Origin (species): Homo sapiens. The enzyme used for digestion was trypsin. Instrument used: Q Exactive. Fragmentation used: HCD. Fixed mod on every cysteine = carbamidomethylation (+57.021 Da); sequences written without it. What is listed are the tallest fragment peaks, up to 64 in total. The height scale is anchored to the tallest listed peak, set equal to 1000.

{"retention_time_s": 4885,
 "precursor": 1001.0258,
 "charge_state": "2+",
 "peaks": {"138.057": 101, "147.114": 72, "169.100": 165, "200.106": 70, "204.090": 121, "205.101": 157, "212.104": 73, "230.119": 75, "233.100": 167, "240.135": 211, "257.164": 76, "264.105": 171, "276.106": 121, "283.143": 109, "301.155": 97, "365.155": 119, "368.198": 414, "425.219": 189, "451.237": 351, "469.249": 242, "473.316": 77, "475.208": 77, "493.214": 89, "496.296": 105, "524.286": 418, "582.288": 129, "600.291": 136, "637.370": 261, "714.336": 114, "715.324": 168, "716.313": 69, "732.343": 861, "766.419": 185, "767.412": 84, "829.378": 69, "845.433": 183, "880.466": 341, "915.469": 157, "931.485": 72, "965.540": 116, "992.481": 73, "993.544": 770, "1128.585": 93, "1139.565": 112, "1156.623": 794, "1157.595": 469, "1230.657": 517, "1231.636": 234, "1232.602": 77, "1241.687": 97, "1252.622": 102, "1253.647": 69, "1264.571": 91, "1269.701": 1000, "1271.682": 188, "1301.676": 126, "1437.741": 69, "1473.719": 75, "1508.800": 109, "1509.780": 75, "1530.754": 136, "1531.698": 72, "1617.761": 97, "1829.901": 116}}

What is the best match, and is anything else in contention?
VSTHVIENIYLPAAQTMN
Match probability: 0.99
Also possible: none

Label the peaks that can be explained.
{"169.100": "b2-H2O", "200.106": "int AQ", "233.100": "int TM", "240.135": "int PAA", "264.105": "y2", "283.143": "int AQT-H2O", "301.155": "int AQT", "365.155": "y3", "368.198": "int PAAQ", "425.219": "b4", "469.249": "int PAAQT", "475.208": "y4-H2O", "493.214": "y4", "496.296": "a5", "524.286": "b5", "600.291": "int PAAQTM", "637.370": "b6", "714.336": "y7-H2O", "715.324": "y7-NH3", "732.343": "y7", "766.419": "b7", "845.433": "y8", "880.466": "b8", "993.544": "b9", "1139.565": "b10-NH3", "1156.623": "b10", "1269.701": "b11", "1508.800": "b14"}

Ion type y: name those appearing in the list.
y2, y3, y4, y7 and y8.

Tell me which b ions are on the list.
b4, b5, b6, b7, b8, b9, b10, b11 and b14.

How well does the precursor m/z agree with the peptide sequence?
The error is +16.7 ppm relative to the theoretical m/z of 1001.0091.

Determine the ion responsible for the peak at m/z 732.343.
The m/z 732.343 peak is y7, meaning the last 7 residues (PAAQTMN), charge 1+.